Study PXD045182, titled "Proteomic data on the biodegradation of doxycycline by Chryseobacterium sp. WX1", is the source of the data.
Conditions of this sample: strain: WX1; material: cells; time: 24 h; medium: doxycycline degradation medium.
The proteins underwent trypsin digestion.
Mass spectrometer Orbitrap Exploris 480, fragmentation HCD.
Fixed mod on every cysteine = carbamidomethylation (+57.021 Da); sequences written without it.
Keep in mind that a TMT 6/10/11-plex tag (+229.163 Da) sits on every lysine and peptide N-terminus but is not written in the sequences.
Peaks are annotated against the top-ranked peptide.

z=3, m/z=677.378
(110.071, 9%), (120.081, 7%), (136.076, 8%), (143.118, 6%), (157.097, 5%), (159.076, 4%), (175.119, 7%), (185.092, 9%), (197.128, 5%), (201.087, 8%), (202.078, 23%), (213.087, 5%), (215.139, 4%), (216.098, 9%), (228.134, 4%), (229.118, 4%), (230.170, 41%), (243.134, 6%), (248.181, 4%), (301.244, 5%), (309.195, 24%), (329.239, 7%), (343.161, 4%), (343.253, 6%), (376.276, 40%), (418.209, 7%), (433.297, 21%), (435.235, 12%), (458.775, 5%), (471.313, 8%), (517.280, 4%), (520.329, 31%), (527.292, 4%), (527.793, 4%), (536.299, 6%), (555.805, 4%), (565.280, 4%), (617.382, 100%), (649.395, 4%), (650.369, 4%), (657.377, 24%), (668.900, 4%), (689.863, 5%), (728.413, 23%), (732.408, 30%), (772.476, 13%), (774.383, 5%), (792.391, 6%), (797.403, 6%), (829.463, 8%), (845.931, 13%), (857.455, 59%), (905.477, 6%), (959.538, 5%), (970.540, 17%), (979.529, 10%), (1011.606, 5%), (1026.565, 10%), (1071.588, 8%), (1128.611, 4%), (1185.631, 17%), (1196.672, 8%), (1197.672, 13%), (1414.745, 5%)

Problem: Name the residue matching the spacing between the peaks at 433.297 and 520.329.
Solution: The difference is 87.032, which corresponds to serine (S), residue mass 87.032.

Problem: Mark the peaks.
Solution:
- 376.276: y1 +K
- 433.297: y2 +G
- 520.329: y3 +S
- 617.382: y4 +P
- 309.195: y4++
- 732.408: y5 +D
- 959.538: y8 +GGI
- 343.253: b1 +L
- 471.313: b2 +Q
- 657.377: b4 +GE
- 728.413: b5 +A
- 857.455: b6 +E
- 970.540: b7 +L
- 1071.588: b8 +T
- 1128.611: b9 +G
- 1185.631: b10 +G
- 829.463: a6
- 157.097: internal-PS-CO
- 159.076: internal-TG
- 185.092: internal-PS
- 197.128: internal-LT-H2O
- 201.087: internal-EA
- 213.087: internal-DP
- 215.139: internal-LT
- 216.098: internal-TGG
- 228.134: internal-GGI
- 229.118: internal-ID
- 243.134: internal-EL
- 343.161: internal-GGID
- 230.170: whole tag

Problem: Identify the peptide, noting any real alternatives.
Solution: LQGEAELTGGIDPSGK 99%

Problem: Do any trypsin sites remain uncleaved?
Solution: Count: 0.